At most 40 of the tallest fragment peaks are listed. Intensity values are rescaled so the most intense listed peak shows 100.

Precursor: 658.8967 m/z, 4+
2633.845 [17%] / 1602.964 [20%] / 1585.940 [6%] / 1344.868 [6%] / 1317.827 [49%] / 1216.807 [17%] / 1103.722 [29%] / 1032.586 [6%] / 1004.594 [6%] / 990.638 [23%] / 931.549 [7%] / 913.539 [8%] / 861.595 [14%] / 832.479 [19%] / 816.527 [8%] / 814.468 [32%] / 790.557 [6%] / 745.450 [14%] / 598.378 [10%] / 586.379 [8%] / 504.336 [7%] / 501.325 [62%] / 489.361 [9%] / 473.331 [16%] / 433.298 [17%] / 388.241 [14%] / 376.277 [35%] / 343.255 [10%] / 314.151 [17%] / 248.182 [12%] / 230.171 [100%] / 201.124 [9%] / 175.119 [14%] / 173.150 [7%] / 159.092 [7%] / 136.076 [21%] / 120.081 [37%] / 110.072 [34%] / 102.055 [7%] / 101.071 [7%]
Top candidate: [TMT6plex]-ASIPFSVVGSNQLIEAK[TMT6plex]GK[TMT6plex], probability 99%
Matched intensity: 69%
Bond coverage: 15 of 18
Protein match: Septin-2 (SEPTIN2, Q15019)
Peaks accounted for: 230.171 (whole tag) | 501.325 (b3) | 120.081 (immonium F) | 376.277 (y1) | 814.468 (b6-H2O) | 1103.722 (y6) | 990.638 (y5) | 1602.964 (y11) | 832.479 (b6) | 433.298 (y2) | 1216.807 (y7) | 473.331 (a3) | 745.450 (b5) | 388.241 (b2) | 861.595 (y4) | 598.378 (b4) | 201.124 (internal SI) | 913.539 (b7-H2O) | 101.071 (immonium Q) | 931.549 (b7) | 102.055 (immonium E) | 790.557 (y3) | 1585.940 (y11-NH3) | 1344.868 (y8)

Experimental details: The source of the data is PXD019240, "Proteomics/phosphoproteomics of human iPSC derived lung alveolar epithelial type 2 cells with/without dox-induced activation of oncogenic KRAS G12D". The origin of the sample is Homo sapiens. Enzyme used for proteolysis: trypsin. Instrument of acquisition: Q Exactive HF-X. Fragments with a clear isotope pattern were recalculated as singly charged ions.